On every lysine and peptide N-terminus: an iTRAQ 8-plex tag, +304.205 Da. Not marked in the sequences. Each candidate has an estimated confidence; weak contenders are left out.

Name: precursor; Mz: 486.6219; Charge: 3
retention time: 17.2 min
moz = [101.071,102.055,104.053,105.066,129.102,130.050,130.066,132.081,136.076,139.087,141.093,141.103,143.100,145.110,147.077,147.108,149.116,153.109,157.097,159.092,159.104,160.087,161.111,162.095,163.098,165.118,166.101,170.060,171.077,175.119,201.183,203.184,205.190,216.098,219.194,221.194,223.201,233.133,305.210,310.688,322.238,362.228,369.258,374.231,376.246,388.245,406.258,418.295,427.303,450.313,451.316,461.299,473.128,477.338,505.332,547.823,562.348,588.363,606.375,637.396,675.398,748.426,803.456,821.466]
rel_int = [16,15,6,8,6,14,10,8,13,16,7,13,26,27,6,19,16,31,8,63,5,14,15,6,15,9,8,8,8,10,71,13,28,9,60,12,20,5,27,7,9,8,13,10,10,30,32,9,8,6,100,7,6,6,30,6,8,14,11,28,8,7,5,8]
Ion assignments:
451.316	y1 +K
637.396	y2 +W
406.258	b1 +T
505.332	b2 +V
606.375	b3 +T
821.466	b5 +SQ
310.688	y2-NH3 2+
748.426	y3-NH3
588.363	b3-H2O
675.398	b4-H2O
803.456	b5-H2O
477.338	a2
101.071	immonium Q
159.092	immonium W
305.210	tag ion
First choice: TVTSQWK
Match probability: 0.99
Mods: only the fixed ones
Chemical formula: C52[13C]14H108N16[15N]2O18
Calculated mass: 1456.8499 Da
Error: -4.2 ppm
Matched intensity: 34%
Precursor neutral mass: 1456.844 Da
Order not shown by the fragments: S4-Q5

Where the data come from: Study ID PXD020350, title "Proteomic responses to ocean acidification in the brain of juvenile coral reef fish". This sample is of Acanthochromis polyacanthus origin. Recorded for this sample: material: whole brain; time: juvenile, 5 weeks old; extract: protein, tryptic peptides, SCX fractionated; mixed channels: control and elevated CO2 (short-term, long-term, inter-generational) for sensitive and tolerant parental phenotypes. The peptides result from digestion with trypsin. Analysis was carried out on Q Exactive HF.